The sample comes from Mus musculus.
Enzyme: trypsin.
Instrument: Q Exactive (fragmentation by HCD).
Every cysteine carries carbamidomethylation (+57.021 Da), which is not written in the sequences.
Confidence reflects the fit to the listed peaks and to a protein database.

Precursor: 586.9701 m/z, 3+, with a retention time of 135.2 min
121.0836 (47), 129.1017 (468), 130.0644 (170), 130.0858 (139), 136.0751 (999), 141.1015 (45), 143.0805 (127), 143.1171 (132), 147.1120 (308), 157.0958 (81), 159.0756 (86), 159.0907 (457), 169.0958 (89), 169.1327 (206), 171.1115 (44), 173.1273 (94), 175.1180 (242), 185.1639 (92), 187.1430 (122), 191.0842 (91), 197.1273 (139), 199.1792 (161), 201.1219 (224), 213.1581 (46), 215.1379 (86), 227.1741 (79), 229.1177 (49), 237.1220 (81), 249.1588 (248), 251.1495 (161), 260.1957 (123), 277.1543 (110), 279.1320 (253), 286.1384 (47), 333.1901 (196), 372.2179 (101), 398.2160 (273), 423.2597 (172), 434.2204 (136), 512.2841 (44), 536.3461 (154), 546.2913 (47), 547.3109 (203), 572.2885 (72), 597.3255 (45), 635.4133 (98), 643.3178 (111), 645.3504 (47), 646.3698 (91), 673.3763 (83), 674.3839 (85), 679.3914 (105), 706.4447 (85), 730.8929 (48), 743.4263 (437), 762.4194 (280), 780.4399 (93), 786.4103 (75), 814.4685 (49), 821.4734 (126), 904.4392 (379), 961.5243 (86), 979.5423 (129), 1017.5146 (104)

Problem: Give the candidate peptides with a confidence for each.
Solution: LYSMEGVGTDAVIYLK
Estimated confidence: very strong

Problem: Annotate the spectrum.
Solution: y1-H2O = 129.1017, y1-NH3 = 130.0858, Y immonium = 136.0751, y1 = 147.1120, a2 = 249.1588, y2 = 260.1957, b2 = 277.1543, EGV internal = 286.1384, y3 = 423.2597, y4 = 536.3461, y5 = 635.4133, y6 = 706.4447, y7 = 821.4734, y9-H2O = 961.5243, y9 = 979.5423
Probably mixed in: IHFPLATYAPVISAEK [z=3] - b2 = 251.1495, b3 = 398.2160, y4 = 434.2204, b6 = 679.3914, y7 = 743.4263, b7 = 780.4399, y8 = 814.4685